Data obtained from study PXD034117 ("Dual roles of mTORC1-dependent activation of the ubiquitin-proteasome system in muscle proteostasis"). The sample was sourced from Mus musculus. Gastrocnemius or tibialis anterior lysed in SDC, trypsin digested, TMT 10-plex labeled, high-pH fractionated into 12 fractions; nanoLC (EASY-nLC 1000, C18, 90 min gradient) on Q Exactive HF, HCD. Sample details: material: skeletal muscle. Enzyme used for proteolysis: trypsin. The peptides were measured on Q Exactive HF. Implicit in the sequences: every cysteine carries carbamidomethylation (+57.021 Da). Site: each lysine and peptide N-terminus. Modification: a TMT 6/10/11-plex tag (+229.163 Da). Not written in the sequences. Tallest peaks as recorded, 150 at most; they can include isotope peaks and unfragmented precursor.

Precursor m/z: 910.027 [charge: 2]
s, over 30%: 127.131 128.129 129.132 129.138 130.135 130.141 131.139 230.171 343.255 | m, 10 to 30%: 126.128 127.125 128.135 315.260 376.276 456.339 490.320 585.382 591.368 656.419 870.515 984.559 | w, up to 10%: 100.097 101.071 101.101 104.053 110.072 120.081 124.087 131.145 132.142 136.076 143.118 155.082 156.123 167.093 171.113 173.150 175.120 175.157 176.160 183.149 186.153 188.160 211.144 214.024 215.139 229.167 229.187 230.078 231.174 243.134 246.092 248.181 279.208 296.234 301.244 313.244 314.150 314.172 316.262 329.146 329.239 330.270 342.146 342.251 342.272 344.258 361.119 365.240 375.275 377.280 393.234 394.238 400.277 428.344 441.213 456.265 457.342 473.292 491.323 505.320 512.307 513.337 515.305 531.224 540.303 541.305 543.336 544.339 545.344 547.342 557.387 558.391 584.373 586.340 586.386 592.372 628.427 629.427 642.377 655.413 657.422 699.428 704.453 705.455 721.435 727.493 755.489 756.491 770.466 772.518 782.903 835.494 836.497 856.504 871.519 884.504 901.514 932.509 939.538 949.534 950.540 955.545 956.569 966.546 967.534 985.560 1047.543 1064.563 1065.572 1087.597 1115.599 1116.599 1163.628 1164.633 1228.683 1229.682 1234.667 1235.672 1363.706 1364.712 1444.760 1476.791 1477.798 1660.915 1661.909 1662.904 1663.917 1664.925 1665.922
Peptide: LIEAVDNMLTNK, 99%
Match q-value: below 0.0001
Protein: EH domain-containing protein 4 (Ehd4, Q9EQP2)
Position in protein: 381-392
Measured neutral mass: 1818.039 Da
Order not fixed by the main ion series: none
Marked peaks: 376.28 (y1), 490.32 (y2), 591.37 (y3), 704.45 (y4), 835.49 (y5), 949.53 (y6), 1064.56 (y7), 1163.63 (y8), 1234.67 (y9), 1363.71 (y10), 1476.79 (y11), 343.26 (b1), 456.34 (b2), 585.38 (b3), 656.42 (b4), 755.49 (b5), 870.52 (b6), 984.56 (b7), 1115.60 (b8), 1228.68 (b9), 473.29 (y2-NH3), 932.51 (y6-NH3), 1047.54 (y7-NH3), 966.55 (b7-H2O), 967.53 (b7-NH3), 315.26 (a1), 428.34 (a2), 557.39 (a3), 628.43 (a4), 727.49 (a5), 956.57 (a7), 1087.60 (a8), 901.51 (prec-NH3++), 143.12 (internal AV-CO), 171.11 (internal AV), 215.14 (internal LT), 230.08 (internal DN), 243.13 (internal IE), 246.09 (internal NM), 314.17 (internal IEA), 329.15 (internal VDN), 361.12 (internal DNM), 104.05 (immonium M), 230.17 (cleaved tag), 126.13 (tag reporter), 127.13 (tag reporter), 127.13 (tag reporter), 128.13 (tag reporter), 128.14 (tag reporter), 129.13 (tag reporter), 129.14 (tag reporter), 130.14 (tag reporter), 130.14 (tag reporter), 131.14 (tag reporter), 131.15 (tag reporter), 132.14 (tag reporter isotope), 231.17 (cleaved tag isotope), 316.26 (a1 isotope), 344.26 (b1 isotope), 377.28 (y1 isotope), 457.34 (b2 isotope), 491.32 (y2 isotope), 558.39 (a3 isotope), 586.39 (b3 isotope), 592.37 (y3 isotope), 629.43 (a4 isotope), 657.42 (b4 isotope), 705.46 (y4 isotope), 756.49 (b5 isotope), 836.50 (y5 isotope), 871.52 (b6 isotope), 950.54 (y6 isotope), 985.56 (b7 isotope), 1065.57 (y7 isotope), 1116.60 (b8 isotope), 1164.63 (y8 isotope), 1229.68 (b9 isotope), 1235.67 (y9 isotope), 1364.71 (y10 isotope), 1477.80 (y11 isotope)